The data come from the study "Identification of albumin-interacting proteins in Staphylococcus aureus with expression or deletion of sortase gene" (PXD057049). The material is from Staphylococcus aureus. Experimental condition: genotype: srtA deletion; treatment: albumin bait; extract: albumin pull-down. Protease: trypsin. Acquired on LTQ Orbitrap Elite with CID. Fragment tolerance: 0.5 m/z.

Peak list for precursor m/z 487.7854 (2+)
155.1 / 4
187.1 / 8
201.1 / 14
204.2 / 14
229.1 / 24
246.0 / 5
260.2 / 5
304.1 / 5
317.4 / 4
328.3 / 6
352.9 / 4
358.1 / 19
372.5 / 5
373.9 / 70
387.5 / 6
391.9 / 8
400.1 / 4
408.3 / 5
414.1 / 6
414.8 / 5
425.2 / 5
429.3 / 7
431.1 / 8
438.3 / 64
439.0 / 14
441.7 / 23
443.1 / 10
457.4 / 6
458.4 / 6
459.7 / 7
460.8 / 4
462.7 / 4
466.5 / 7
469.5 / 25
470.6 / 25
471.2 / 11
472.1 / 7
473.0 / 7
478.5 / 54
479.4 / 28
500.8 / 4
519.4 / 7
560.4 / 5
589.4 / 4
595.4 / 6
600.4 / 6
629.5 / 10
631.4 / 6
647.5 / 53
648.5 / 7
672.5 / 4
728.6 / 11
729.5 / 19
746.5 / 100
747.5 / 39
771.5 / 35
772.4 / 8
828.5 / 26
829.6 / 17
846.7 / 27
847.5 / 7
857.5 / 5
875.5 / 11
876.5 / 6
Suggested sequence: VEVSRSLGK
Chance of being right: 99%
Not ruled out: none close
Calculated monoisotopic mass: 973.5556 Da
Precursor mass error: +0.6 ppm
Explained intensity: 61%
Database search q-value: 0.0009
Protein: Albumin (ALB, P02769)
Protein's organism: Bos taurus
Neutral mass: 973.556 Da
Residues the ladder does not order: R5-S6
Fragment ions: 204.2: y2, 317.4: y3, 560.4: y5, 647.5: y6, 746.5: y7, 373.9: y7++, 875.5: y8, 438.3: y8++, 229.1: b2, 328.3: b3, 771.5: b7, 828.5: b8, 187.1: y2-NH3, 729.5: y7-NH3, 857.5: y8-H2O, 201.1: a2, 478.5: prec-H2O++, 648.5: y6 13C, 747.5: y7 13C, 772.4: b7 13C, 829.6: b8 13C, 876.5: y8 13C